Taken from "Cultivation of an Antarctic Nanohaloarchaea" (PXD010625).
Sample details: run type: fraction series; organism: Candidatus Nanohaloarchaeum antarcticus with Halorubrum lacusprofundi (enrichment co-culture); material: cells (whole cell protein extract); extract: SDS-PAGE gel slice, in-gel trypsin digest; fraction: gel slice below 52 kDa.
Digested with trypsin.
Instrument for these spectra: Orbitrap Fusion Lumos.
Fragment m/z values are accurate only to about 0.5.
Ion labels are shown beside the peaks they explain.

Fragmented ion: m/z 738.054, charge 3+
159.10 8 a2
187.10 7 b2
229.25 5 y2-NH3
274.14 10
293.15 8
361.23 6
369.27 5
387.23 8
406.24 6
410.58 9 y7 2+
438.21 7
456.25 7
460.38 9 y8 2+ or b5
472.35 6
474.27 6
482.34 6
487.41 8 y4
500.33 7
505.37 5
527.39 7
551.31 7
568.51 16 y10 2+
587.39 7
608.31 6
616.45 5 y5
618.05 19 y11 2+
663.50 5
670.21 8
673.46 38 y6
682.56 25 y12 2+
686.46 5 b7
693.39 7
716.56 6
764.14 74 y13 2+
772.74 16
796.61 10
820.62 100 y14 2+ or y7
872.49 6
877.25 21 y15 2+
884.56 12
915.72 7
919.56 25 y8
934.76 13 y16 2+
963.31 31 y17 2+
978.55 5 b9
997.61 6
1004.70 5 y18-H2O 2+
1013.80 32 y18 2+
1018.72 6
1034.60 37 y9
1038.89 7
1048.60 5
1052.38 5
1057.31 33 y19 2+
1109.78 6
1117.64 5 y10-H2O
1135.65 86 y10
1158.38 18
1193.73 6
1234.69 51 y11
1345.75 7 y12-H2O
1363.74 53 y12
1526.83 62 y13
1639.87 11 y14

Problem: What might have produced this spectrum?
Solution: VSTGDLLYEVTDVFGELKAR
Match probability: 0.99

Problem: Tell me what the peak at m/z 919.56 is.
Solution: The peak at m/z 919.56 comes from y8, that is, the last 8 residues (VFGELKAR), charge 1+.

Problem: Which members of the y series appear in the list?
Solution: y4, y5, y6, y7, y8, y9, y10, y11, y12, y13, y14, y15, y16, y17, y18 and y19.

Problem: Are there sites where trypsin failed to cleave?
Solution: Count: 1. Location: after K18.